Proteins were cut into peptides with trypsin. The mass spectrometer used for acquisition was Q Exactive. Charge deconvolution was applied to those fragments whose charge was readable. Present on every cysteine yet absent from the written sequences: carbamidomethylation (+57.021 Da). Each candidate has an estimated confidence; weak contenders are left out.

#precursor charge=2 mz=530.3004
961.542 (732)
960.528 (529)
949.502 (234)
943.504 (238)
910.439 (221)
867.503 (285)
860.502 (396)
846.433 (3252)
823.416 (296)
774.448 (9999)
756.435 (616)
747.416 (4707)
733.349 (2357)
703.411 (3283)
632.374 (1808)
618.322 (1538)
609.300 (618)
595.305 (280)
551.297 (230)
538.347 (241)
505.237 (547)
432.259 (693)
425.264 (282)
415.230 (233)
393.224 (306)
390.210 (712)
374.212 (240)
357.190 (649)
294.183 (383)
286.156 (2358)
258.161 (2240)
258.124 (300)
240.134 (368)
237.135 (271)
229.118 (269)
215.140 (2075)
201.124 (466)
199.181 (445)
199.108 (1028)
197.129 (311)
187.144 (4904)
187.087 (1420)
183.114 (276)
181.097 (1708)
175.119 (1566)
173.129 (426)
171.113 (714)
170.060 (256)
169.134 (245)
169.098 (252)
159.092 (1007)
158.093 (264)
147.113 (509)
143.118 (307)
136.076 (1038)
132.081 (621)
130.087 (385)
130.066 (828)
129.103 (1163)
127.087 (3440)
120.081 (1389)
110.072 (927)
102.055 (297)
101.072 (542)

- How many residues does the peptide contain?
  The peptide has 10 residues.

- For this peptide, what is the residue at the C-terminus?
  Arginine, i.e. R.

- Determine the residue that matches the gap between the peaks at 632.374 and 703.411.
  A difference of 71.037 is observed; it matches alanine (A), residue mass 71.037.

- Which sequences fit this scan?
  VWAATVSGIR (prob. 0.99)

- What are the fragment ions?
  175.119 y1, 432.259 y4, 632.374 y6, 703.411 y7, 774.448 y8, 960.528 y9, 286.156 b2, 357.190 b3, 158.093 y1-NH3, 415.230 y4-NH3, 756.435 y8-H2O, 943.504 y9-NH3, 258.161 a2, 159.092 W immonium